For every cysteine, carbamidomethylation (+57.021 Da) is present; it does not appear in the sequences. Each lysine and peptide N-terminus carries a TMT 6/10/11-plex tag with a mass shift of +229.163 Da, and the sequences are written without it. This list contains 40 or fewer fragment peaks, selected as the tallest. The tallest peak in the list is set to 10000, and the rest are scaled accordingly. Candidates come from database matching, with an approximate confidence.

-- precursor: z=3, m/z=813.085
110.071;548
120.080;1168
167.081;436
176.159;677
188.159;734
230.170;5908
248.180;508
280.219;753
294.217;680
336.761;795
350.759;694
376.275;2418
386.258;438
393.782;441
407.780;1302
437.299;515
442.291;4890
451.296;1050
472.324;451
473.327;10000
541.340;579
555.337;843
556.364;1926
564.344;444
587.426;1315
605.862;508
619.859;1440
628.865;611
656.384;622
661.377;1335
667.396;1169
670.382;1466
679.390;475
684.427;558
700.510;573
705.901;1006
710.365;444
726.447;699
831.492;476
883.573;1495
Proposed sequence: KLNS[+79.9663]PEETAFQT[+79.9663]PK
Confidence: 0.95
Mods: phosphorylation on S4 and phosphorylation on T12
Formula: C94[13C]12H174N21[15N]3O36P2
Calculated monoisotopic mass: 2436.2311 Da
Matched intensity: 74%
Protein match: Nucleoporin NDC1 (NDC1, Q9BTX1)
Taxon: Homo sapiens
Matched peaks: 120.080 -> immonium F | 230.170 -> tag ion | 294.217 -> b1 2+ | 350.759 -> b2 2+ | 376.275 -> y1 | 407.780 -> b3 2+ | 442.291 -> b4-H3PO4 2+ | 473.327 -> y2 | 555.337 -> b6-H3PO4 2+ | 556.364 -> y3-H3PO4 | 587.426 -> b1 | 619.859 -> b7-H3PO4 2+ | 670.382 -> b8-H3PO4 2+ | 684.427 -> y4-H3PO4 | 700.510 -> b2 | 705.901 -> b9-H3PO4 2+ | 710.365 -> b8-H2O 2+ | 831.492 -> y5-H3PO4 | 883.573 -> b4-H3PO4

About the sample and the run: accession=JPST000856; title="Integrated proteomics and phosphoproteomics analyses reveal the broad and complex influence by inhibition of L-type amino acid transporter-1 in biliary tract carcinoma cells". Sample species: Homo sapiens. Sample conditions: strain: KKU-100; material: biliary tract cancer cells; extract: IMAC phosphopeptide enrichment. Peptides were generated by digestion with trypsin. Run on Q Exactive.